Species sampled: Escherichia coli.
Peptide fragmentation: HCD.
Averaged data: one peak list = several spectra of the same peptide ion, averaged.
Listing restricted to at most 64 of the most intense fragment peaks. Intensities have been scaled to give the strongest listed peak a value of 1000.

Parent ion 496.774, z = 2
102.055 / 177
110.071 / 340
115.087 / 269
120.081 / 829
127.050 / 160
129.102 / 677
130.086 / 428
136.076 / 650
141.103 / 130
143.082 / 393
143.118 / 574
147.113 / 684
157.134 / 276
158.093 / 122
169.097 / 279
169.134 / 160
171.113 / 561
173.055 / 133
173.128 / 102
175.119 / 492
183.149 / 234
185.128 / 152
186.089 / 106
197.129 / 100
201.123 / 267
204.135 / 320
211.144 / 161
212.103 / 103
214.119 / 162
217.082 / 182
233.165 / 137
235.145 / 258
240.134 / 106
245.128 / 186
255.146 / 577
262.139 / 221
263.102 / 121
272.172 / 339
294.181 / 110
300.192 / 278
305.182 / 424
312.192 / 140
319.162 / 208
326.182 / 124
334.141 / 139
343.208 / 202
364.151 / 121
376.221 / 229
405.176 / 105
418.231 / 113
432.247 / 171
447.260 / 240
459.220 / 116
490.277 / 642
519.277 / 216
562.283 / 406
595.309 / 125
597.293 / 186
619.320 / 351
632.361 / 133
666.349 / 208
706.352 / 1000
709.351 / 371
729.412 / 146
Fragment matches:
mz,ion
147.11,y1
204.14,y2
305.18,y3
376.22,y4
447.26,y5
562.28,y6
709.35,y7
171.11,b2
129.10,y1-18
130.09,y1-17
143.12,a2
334.14,int. FN(deam)A
405.18,int. FN(deam)AA
120.08,imm F
Leading candidate: VAIFN(deam)AATGK 99%
Molecular formula: C45H73N11O14
Calculated mass: 991.5338 Da
Cleavages seen: 8 of 9
Source protein: Large ribosomal subunit protein uL24 (rplX, P60624)
Position in protein: 70-79
Order not shown by the fragments: V1-A2